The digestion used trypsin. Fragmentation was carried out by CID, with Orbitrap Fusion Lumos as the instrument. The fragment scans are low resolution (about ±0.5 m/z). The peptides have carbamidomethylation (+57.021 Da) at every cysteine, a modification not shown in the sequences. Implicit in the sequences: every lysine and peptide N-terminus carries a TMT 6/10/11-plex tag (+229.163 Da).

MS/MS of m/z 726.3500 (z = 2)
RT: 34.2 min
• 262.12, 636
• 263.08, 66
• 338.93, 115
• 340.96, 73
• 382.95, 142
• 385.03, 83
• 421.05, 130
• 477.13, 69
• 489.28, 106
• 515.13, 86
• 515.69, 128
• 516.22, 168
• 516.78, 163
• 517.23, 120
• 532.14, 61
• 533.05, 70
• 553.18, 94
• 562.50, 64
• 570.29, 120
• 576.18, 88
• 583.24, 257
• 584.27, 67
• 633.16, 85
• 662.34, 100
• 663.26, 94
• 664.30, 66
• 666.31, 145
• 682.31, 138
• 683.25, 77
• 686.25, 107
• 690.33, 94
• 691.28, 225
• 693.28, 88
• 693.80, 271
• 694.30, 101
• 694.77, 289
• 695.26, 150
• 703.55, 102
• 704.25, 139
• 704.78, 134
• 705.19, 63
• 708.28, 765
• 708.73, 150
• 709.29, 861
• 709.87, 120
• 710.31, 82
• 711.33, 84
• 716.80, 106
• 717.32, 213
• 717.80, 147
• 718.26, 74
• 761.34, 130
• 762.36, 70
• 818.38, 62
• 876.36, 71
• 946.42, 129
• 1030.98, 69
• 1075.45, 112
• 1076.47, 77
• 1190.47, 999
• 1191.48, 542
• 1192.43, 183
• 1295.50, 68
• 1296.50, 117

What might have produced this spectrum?
1. GTTSGQGQEDSR, probability 0.99

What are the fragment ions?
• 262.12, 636 [y2]
• 263.08, 66 [?]
• 338.93, 115 [?]
• 340.96, 73 [?]
• 382.95, 142 [?]
• 385.03, 83 [?]
• 421.05, 130 [?]
• 477.13, 69 [?]
• 489.28, 106 [b3]
• 515.13, 86 [?]
• 515.69, 128 [?]
• 516.22, 168 [?]
• 516.78, 163 [?]
• 517.23, 120 [?]
• 532.14, 61 [?]
• 533.05, 70 [?]
• 553.18, 94 [?]
• 562.50, 64 [?]
• 570.29, 120 [?]
• 576.18, 88 [b4]
• 583.24, 257 [y11^2+]
• 584.27, 67 [?]
• 633.16, 85 [b5]
• 662.34, 100 [?]
• 663.26, 94 [?]
• 664.30, 66 [?]
• 666.31, 145 [?]
• 682.31, 138 [?]
• 683.25, 77 [?]
• 686.25, 107 [?]
• 690.33, 94 [?]
• 691.28, 225 [y6]
• 693.28, 88 [?]
• 693.80, 271 [?]
• 694.30, 101 [?]
• 694.77, 289 [?]
• 695.26, 150 [?]
• 703.55, 102 [?]
• 704.25, 139 [?]
• 704.78, 134 [?]
• 705.19, 63 [?]
• 708.28, 765 [?]
• 708.73, 150 [?]
• 709.29, 861 [?]
• 709.87, 120 [?]
• 710.31, 82 [?]
• 711.33, 84 [?]
• 716.80, 106 [?]
• 717.32, 213 [p-H2O^2+]
• 717.80, 147 [?]
• 718.26, 74 [?]
• 761.34, 130 [b6]
• 762.36, 70 [b6 isotope]
• 818.38, 62 [b7]
• 876.36, 71 [y8]
• 946.42, 129 [b8]
• 1030.98, 69 [?]
• 1075.45, 112 [b9]
• 1076.47, 77 [b9 isotope]
• 1190.47, 999 [b10]
• 1191.48, 542 [b10 isotope]
• 1192.43, 183 [?]
• 1295.50, 68 [?]
• 1296.50, 117 [?]